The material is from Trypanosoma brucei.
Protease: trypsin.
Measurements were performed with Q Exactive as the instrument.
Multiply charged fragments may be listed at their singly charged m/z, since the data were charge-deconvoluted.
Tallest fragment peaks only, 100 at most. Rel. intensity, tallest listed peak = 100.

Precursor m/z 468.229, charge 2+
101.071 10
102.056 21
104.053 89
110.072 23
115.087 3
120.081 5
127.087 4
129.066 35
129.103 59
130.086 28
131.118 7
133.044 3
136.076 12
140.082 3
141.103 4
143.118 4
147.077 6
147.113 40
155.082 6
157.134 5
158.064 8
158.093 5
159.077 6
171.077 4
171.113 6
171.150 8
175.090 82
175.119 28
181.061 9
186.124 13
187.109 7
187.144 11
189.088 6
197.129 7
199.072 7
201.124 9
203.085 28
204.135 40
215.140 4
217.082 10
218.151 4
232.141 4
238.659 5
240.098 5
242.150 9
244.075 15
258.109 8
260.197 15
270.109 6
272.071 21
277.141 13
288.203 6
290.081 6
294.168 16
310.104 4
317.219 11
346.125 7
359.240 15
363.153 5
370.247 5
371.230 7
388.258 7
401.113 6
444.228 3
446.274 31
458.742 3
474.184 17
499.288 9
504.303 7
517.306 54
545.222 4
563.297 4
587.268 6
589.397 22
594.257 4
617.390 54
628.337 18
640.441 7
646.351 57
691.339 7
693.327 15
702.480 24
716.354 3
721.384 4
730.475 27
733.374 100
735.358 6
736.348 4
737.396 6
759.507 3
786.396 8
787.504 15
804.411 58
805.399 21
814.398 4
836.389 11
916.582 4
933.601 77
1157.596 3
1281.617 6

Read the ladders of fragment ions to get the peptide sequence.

Converting the precursor at m/z 468.229 (2+) to neutral mass gives 934.443 Da.

For the y series, read from the C-terminus and start from water plus a proton (19.018):
y1 147.113: +128.095 = K
y2 260.197: +113.084 = L/I
y3 388.258: +128.061 = Q
y ion 733.374: +345.116 = a gap, left open
y ion 804.411: +71.037 = A
Gap between the last y ion and the whole peptide (MH+): 131.04 = M

Combined: MA[gap 345.116]QLK. These steps give only the mass of each gap. I and L are not distinguished.

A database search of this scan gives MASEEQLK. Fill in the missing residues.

345.116: SEE, 345.117 by calculation
Its calculated mass is 934.443 Da, and the precursor gives 934.443.

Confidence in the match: secure, 99%
Fragment annotation: y1 = 147.113 | y2 = 260.197 | y3 = 388.258 | y6 = 733.374 | y7 = 804.411 | b2 = 203.085 | y1-H2O = 129.103 | y1-NH3 = 130.086 | y3-H2O = 370.247 | y3-NH3 = 371.230 | y4-H2O = 499.288 | y5-H2O = 628.337 | y6-NH3 = 716.354 | y7-H2O = 786.396 | a2 = 175.090 | internal-SEE = 346.125 | internal-SEEQ = 474.184 | imm Q = 101.071 | imm E = 102.056 | imm M = 104.053